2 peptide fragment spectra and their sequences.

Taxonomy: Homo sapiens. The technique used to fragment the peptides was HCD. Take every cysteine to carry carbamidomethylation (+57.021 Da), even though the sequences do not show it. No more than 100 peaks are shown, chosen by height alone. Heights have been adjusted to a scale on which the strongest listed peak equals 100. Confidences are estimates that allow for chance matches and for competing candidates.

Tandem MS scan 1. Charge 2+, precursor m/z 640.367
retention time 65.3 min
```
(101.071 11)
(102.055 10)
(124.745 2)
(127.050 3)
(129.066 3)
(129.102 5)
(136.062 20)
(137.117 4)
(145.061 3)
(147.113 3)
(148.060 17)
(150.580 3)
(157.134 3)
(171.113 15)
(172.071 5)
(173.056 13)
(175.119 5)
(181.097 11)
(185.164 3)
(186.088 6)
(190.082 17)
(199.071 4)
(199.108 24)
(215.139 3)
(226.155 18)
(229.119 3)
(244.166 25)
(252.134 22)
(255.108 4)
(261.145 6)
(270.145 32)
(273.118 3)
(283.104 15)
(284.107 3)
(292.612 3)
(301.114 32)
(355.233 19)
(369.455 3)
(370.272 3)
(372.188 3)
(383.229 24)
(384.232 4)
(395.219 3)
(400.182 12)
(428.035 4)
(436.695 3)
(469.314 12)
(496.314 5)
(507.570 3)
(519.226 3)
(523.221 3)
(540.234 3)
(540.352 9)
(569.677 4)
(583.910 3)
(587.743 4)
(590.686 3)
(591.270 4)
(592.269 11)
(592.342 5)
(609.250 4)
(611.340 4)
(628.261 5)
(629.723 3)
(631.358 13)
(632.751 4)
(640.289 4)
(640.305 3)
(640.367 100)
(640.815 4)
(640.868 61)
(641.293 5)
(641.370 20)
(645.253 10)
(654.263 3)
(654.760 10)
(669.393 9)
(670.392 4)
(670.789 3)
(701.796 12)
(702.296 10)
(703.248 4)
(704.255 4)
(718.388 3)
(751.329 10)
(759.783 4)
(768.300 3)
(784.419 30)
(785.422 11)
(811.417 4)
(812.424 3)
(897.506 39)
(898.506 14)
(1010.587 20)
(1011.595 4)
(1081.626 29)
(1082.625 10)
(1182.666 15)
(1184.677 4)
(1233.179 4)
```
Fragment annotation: y_1 +K (147.113), y_2 +P (244.166), y_4 +PK (469.314), y_5 +A (540.352), y_6 +E (669.393), y_7 +D (784.419), y_8 +L (897.506), y_9 +I (1010.587), y_10 +A (1081.626), y_11 +T (1182.666), b_2 +PT (199.108), b_3 +A (270.145), b_4 +I (383.229), b_5 +L (496.314), b_6 +D (611.340), b_8 +EA (811.417), y_1-H2O (129.102), y_2-H2O (226.155), y_3-NH3 (355.233), b_2-H2O (181.097), b_3-H2O (252.134), a_2 (171.113), parent-H2O^2+ (631.358), parent^2+ (640.367), internal-LD (229.119), imm(E) (102.055), b_4 isotope (384.232), parent^2+ isotope (640.868), parent^2+ 2nd isotope (641.370), y_6 isotope (670.392), y_7 isotope (785.422), b_8 isotope (812.424), y_8 isotope (898.506), y_9 isotope (1011.595), y_10 isotope (1082.625)
Candidate sequences: {"PTAILDEAPKPK": 0.99}
Mods: none; Elemental formula: C58H98N14O18; Bonds covered: 10 of 11; Protein's organism: Homo sapiens; Observed mass: 1278.719 Da; Residues the ladder does not order: P9-K10

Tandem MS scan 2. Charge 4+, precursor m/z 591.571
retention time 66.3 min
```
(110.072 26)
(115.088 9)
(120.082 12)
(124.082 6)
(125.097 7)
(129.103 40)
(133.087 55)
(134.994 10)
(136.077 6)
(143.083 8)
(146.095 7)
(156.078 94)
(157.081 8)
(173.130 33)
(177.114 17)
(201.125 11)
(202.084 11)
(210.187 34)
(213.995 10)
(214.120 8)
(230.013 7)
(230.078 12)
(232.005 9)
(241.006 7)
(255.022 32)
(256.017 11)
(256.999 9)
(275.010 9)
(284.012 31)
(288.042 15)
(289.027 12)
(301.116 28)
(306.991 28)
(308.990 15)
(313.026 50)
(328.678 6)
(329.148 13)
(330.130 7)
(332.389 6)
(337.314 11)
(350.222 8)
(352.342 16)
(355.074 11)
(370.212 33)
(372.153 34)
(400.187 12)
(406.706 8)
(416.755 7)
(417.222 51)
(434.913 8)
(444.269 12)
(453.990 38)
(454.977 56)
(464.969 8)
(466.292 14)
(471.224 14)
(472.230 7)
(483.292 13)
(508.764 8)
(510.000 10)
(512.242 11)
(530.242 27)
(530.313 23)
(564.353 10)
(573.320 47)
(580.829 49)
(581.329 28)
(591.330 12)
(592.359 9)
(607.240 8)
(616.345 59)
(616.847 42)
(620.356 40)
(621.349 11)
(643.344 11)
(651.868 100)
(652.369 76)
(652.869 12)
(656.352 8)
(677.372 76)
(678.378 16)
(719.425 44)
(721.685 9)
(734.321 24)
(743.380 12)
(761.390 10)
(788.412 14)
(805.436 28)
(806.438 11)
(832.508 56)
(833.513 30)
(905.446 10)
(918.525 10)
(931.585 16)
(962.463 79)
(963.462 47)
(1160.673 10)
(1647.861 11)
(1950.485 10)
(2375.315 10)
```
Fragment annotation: y_1 +H (156.078), y_3 +TL (370.212), y_4 +I (483.292), y_5 +H (620.356), y_6 +V (719.425), y_7 +I (832.508), y_7^2+ (416.755), y_8 +V (931.585), y_8^2+ (466.292), y_10^2+ +ND (580.829), y_11^2+ +A (616.345), y_12^2+ +A (651.868), y_12^3+ (434.913), b_4 (444.269), b_7 +ETS (761.390), b_9 +SG (905.446), b_10 +G (962.463), y_12-NH3^2+ (643.344), b_4-NH3^2+ (214.120), b_6-H2O (656.352), b_6-H2O^2+ (328.678), b_7-H2O (743.380), internal-SGG (202.084), internal-AND (301.116), internal-NDV (329.148), internal-IVH (350.222), internal-AAND (372.153), internal-ANDV (400.187), imm(H) (110.072), y_1 isotope (157.081), y_10^2+ isotope (581.329), y_11^2+ isotope (616.847), y_12^2+ isotope (652.369), y_12^2+ 2nd isotope (652.869), y_7 isotope (833.513), b_10 isotope (963.462)
Candidate sequences: {"KMIAETSSGGVAANDVIVHITLH": 0.99}
Mods: none; Elemental formula: C102H171N29O33S; Bonds covered: 14 of 22; Protein's organism: Homo sapiens; Observed mass: 2362.255 Da; Residues the ladder does not order: K1-A4, E5-S7, S8-G9, N14-D15, T21-L22